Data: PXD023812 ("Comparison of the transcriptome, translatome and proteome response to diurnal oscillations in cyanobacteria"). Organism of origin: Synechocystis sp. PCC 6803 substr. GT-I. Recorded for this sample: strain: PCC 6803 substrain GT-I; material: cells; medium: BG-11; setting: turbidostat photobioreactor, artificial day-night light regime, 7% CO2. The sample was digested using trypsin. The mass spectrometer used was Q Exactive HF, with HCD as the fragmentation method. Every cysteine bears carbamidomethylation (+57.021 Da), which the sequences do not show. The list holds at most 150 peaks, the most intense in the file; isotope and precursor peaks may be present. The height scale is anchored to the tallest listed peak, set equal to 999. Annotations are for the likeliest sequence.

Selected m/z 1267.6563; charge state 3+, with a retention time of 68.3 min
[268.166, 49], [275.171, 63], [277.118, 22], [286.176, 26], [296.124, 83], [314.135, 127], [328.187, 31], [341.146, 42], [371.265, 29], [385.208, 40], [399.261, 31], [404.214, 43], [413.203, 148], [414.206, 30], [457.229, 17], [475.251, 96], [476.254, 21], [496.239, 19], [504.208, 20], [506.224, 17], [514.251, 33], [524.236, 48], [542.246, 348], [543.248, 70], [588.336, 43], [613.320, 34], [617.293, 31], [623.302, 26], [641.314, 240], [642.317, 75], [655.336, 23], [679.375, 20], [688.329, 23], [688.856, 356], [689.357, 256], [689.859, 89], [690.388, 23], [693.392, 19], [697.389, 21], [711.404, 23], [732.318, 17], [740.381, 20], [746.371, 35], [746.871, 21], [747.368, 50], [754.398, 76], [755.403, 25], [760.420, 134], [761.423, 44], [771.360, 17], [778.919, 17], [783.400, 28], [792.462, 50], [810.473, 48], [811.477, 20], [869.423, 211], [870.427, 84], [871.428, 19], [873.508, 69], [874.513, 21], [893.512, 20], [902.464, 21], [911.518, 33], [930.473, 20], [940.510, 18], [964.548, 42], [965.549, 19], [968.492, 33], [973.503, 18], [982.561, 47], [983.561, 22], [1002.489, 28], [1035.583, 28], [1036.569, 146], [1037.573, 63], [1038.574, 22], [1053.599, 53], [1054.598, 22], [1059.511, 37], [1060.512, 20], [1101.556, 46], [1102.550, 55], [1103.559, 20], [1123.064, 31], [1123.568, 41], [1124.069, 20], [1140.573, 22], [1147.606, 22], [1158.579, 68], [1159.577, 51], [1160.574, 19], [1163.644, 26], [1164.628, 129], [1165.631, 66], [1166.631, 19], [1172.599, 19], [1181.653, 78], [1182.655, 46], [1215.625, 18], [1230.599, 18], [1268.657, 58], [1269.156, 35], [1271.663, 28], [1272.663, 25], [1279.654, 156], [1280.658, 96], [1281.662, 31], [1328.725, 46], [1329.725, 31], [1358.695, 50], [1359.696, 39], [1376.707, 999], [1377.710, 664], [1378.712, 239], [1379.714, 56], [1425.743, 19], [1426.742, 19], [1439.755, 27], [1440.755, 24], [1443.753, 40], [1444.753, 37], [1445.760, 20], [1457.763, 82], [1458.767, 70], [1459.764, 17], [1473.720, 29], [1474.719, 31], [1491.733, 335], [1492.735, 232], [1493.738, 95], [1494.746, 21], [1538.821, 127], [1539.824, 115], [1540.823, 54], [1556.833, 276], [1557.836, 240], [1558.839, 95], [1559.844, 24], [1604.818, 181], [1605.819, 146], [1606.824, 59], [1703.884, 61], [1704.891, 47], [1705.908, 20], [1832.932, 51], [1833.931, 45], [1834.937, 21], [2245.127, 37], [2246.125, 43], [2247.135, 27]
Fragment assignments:
b3-18: 268.166
y3: 275.171
FE internal: 277.118
b3: 286.176
PSE-18 internal: 296.124
PSE internal: 314.135
VEV internal: 328.187
PN(+0.98)Q internal: 341.146
a4: 371.265
b4: 399.261
y4: 404.214
EVPS internal: 413.203
EVPS internal isotope: 414.206
EVEV internal: 457.229
y5: 475.251
QYIA internal: 476.254
PN(+0.98)QY internal: 504.208
PSEVE internal: 542.246
PSEVE internal isotope: 543.248
y6: 588.336
PN(+0.98)QYI internal: 617.293
PSEVEV internal: 641.314
PSEVEV internal isotope: 642.317
PN(+0.98)QYIA internal: 688.329
y13^2: 688.856
y13^2 isotope: 689.357
y13^2 2nd isotope: 689.859
b8-18: 693.392
b8: 711.404
y14^2: 746.371
y14^2 isotope: 746.871
y8: 760.420
y8 isotope: 761.423
b9-18: 792.462
b9: 810.473
b9 isotope: 811.477
y9: 873.508
y9 isotope: 874.513
b10-18: 893.512
b10: 911.518
b11-18: 964.548
b11-18 isotope: 965.549
b11: 982.561
b11 isotope: 983.561
b12-18: 1035.583
y10: 1036.569
y10 isotope: 1037.573
y10 2nd isotope: 1038.574
b12: 1053.599
b12 isotope: 1054.598
y21^2: 1123.064
y21^2 isotope: 1123.568
y21^2 2nd isotope: 1124.069
y11-17: 1147.606
b13-18: 1163.644
y11: 1164.628
y11 isotope: 1165.631
y11 2nd isotope: 1166.631
y22^2: 1172.599
b13: 1181.653
b13 isotope: 1182.655
y12: 1279.654
y12 isotope: 1280.658
y12 2nd isotope: 1281.662
b14: 1328.725
b14 isotope: 1329.725
y13-18: 1358.695
y13-18 isotope: 1359.696
y13: 1376.707
y13 isotope: 1377.710
y13 2nd isotope: 1378.712
y13 3rd isotope: 1379.714
b15-18: 1439.755
b15-18 isotope: 1440.755
b15: 1457.763
b15 isotope: 1458.767
b15 2nd isotope: 1459.764
y14-18: 1473.720
y14-17: 1474.719
y14: 1491.733
y14 isotope: 1492.735
y14 2nd isotope: 1493.738
y14 3rd isotope: 1494.746
b16-18: 1538.821
b16-18 isotope: 1539.824
b16-18 2nd isotope: 1540.823
b16: 1556.833
b16 isotope: 1557.836
b16 2nd isotope: 1558.839
b16 3rd isotope: 1559.844
y15: 1604.818
y15 isotope: 1605.819
y15 2nd isotope: 1606.824
y16: 1703.884
y16 isotope: 1704.891
y16 2nd isotope: 1705.908
y17: 1832.932
y17 isotope: 1833.931
y17 2nd isotope: 1834.937
y21: 2245.127
y21 isotope: 2246.125
y21 2nd isotope: 2247.135
Candidates:
1. LTAIGPGTVTAAQFEVPSEVEVIDPN(+0.98)QYIATLAEGAK (high)
Calculated monoisotopic mass: 3799.9408 Da | Error: +1.7 ppm | Intensity explained: 84% | Bond coverage: 25 of 36 | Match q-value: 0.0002 | Source protein: DNA-directed RNA polymerase subunit alpha (rpoA, P73297) | Position in protein: 99-135 | Species: Synechocystis sp. | Neutral mass: 3799.947 Da | Stretches of unproven order: L1-A3, G5-T8, P17-V20, A30-T31, G35-K37